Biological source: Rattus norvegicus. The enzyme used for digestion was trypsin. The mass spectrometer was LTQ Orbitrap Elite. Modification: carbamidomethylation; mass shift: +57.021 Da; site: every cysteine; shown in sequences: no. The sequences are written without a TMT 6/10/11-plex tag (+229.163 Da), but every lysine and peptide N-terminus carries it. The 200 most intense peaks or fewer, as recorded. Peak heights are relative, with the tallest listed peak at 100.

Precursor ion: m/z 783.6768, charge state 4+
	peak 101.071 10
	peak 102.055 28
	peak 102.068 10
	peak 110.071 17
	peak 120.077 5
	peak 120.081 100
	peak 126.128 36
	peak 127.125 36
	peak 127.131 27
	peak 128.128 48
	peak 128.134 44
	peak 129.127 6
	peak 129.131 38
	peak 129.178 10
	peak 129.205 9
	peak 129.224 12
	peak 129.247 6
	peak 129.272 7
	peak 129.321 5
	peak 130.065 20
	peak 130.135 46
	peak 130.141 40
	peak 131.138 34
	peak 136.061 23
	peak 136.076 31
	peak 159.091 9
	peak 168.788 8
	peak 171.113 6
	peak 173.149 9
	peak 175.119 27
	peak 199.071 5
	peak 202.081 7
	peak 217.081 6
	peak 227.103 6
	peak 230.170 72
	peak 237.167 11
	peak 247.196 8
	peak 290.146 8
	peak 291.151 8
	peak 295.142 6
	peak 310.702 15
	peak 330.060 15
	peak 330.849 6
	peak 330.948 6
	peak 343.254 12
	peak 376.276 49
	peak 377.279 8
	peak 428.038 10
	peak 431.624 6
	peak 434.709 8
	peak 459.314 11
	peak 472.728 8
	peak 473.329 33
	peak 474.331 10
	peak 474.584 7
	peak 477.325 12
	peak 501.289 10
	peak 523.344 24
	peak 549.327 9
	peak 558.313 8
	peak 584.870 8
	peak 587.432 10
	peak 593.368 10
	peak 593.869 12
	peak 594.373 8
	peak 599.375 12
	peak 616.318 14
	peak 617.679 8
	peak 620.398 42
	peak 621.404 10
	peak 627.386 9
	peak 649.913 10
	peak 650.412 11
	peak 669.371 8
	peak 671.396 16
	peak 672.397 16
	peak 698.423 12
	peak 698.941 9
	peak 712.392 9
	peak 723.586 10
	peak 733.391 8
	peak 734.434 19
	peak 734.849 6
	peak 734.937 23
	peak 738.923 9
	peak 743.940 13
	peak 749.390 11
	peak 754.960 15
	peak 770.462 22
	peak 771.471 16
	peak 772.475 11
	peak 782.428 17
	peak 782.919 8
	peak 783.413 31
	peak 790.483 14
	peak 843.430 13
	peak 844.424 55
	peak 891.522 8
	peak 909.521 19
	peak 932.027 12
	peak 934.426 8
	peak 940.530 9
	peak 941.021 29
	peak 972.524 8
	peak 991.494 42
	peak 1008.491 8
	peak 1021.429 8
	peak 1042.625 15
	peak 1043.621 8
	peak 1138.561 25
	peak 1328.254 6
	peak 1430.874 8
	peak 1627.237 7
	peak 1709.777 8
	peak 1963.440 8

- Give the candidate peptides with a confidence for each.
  {"GVDDLDFFIGDEAIEKPTYATK": "99%"}

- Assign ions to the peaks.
  120.081: F immonium
230.170: whole tag
844.424: b6
376.276: y1
128.128: reporter ion
130.135: reporter ion
128.134: reporter ion
991.494: b7
130.141: reporter ion
129.131: reporter ion
126.128: reporter ion
127.125: reporter ion
131.138: reporter ion
136.076: Y immonium
941.021: y13²⁺
102.055: E immonium
127.131: reporter ion
1138.561: b8
909.521: y6
754.960: y9²⁺
616.318: b4
790.483: y10²⁺
477.325: y2
698.423: y8²⁺
932.027: y13-H2O²⁺
459.314: y2-H2O
501.289: b3
377.279: y1 13C
891.522: y6-H2O
129.127: reporter ion

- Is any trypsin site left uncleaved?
  It has none.

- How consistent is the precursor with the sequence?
  The deviation from the calculated m/z of 783.6743 is +3.1 ppm.